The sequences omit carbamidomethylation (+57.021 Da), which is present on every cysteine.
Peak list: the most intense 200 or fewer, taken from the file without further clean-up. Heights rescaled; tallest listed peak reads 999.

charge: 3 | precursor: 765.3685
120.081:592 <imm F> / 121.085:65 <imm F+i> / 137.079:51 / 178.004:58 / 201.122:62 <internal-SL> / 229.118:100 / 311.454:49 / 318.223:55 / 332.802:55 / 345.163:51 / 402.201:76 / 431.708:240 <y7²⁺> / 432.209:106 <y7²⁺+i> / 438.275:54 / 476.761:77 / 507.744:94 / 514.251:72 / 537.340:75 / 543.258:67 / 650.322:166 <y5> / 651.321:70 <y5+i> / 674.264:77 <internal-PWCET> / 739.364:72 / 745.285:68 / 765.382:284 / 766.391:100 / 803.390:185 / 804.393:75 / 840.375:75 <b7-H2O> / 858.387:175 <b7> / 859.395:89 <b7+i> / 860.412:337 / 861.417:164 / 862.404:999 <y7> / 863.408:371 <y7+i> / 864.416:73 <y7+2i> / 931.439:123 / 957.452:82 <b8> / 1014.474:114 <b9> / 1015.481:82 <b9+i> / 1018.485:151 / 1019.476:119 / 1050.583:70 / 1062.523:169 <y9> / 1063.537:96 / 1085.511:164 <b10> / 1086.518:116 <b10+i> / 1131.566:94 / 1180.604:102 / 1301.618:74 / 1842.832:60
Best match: APWCETIVGAFSLPDQYSPR 90%
PTMs: only the fixed ones | Chemical formula: C104H152N26O31S | Explained intensity: 56% | Protein match: Sulfotransferase 2B1 (SULT2B1, O00204) | Position in protein: 101-120 | Protein's organism: Homo sapiens | Order not shown by the fragments: A1-I7, S12-L13, P14-D15, Q16-R20
Likely co-fragmented peptide: VEEGVPQVLVLISAGPSSDEIR (3+, m/z 765.41): b2 229.118, b5 514.251, b7 739.364, y7 803.390, y8 860.412, y10 1018.485, b10 1050.583, y11 1131.566

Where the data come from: The sample derives from Homo sapiens. Conditions of this sample: material: skin. The peptides result from digestion with trypsin. Mass spectrometer: Orbitrap Exploris 480. Fragmentation method: HCD.